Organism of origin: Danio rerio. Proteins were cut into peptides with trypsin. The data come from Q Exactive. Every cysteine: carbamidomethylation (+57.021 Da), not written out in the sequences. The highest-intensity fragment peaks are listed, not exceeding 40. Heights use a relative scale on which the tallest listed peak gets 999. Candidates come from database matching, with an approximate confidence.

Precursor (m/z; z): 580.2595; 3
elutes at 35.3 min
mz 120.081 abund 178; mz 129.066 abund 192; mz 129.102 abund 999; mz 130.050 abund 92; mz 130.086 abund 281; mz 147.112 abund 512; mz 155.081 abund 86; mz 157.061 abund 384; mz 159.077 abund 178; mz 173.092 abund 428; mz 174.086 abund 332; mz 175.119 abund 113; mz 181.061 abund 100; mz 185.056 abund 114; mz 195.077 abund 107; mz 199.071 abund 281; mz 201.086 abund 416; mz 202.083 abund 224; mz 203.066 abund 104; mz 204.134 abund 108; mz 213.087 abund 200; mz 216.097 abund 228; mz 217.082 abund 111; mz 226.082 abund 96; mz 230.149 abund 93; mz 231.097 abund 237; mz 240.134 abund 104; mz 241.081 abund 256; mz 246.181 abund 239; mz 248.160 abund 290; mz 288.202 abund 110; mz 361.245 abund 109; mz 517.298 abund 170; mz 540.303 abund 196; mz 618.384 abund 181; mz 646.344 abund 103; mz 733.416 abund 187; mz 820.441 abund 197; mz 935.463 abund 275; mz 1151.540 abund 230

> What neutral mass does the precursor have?
1737.757 Da, from (m/z − 1.00728) × 3.

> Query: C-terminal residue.
Lysine, written K.

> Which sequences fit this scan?
NSQEESEDSDEKLTK
Match confidence: confident

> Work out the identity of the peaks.
y1 at 147.112 | y2 at 248.160 | y3 at 361.245 | y5 at 618.384 | y6 at 733.416 | y7 at 820.441 | y8 at 935.463 | y10 at 1151.540 | b2 at 202.083 | y1-H2O at 129.102 | y1-NH3 at 130.086 | y2-H2O at 230.149 | b2-NH3 at 185.056 | a2 at 174.086

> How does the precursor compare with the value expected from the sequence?
Calculated m/z: 580.2586; error: +1.5 ppm.

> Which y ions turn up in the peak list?
y1, y2, y3, y5, y6, y7, y8 and y10.

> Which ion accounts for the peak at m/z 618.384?
Peak m/z 618.384 -> y5: the last 5 residues (EKLTK), charge 1+.

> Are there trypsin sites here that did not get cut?
Total missed: 1 (after K12).